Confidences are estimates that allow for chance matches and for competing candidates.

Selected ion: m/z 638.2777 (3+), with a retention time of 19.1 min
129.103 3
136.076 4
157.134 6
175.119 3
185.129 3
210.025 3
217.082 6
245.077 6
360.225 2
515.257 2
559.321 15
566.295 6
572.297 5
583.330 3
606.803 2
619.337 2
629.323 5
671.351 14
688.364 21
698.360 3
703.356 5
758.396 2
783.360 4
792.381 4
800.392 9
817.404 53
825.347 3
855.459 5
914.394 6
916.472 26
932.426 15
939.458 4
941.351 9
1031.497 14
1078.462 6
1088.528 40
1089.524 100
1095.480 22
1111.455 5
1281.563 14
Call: DEATNTWYDNHGTNFK (90%)
Precursor neutral mass: 1911.811 Da
Residues whose order the peaks leave open: D1-E2, A3-T6, G12-K16
Ion assignments: 566.295 y5; 703.356 y6; 817.404 y7; 932.426 y8; 1095.480 y9; 1281.563 y10; 245.077 b2; 129.103 y1-18; 1078.462 y9-17; 217.082 a2; 136.076 Y immonium
Probably co-isolated: ALGDVEEGVVER (2+, m/z 636.83): 175.119 y1; 185.129 b2; 559.321 y5; 688.364 y6; 916.472 y8; 1031.497 y9; 1088.528 y10

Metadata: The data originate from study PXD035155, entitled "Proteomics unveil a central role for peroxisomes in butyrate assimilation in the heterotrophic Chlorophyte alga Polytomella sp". Sample from Polytomella sp. SAG 198.80. The proteins underwent trypsin digestion. Instrument used: Q Exactive HF.